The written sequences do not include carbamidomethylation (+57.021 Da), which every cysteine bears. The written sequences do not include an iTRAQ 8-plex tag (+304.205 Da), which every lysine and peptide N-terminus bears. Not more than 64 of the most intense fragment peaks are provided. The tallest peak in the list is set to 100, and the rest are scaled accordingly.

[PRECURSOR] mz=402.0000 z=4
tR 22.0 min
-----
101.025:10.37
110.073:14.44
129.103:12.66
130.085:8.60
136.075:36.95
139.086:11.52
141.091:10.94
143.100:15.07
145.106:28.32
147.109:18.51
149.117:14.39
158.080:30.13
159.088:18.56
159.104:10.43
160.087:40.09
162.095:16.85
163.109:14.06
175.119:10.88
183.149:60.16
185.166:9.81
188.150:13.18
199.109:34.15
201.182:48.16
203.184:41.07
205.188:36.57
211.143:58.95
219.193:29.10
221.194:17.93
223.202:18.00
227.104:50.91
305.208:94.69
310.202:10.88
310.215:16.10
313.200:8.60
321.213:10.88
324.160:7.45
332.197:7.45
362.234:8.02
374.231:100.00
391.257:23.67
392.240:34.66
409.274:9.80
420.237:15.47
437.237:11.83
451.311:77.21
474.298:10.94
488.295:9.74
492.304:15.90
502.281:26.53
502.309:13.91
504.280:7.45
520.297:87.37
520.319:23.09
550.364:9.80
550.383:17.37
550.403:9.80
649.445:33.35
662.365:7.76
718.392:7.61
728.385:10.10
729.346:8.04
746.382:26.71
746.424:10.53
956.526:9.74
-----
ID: SQPEPLVVK
Assignment confidence: almost certain, 99%
Also possible: none found
Modifications: only the fixed ones
Theoretical neutral mass: 1603.9759 Da
Precursor mass error: -3.1 ppm
Protein: Methanethiol oxidase (SELENBP1, A0ABI7Z859)
Protein positions: 380-388
Fragment ions: intact tag (305.208), b2 (520.297), y1 (451.311), b1 (392.240), y3 (649.445), b4 (746.382), b2-18 (502.281), y2 (550.383), a2 (492.304), b4-18 (728.385), b6 (956.526), a4 (718.392)

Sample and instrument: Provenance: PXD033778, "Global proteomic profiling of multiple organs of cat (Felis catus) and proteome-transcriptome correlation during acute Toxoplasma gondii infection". The sample material stems from Felis catus. Experimental condition: time: 7 days post-infection. The proteins underwent trypsin digestion. MS instrument: TripleTOF 5600.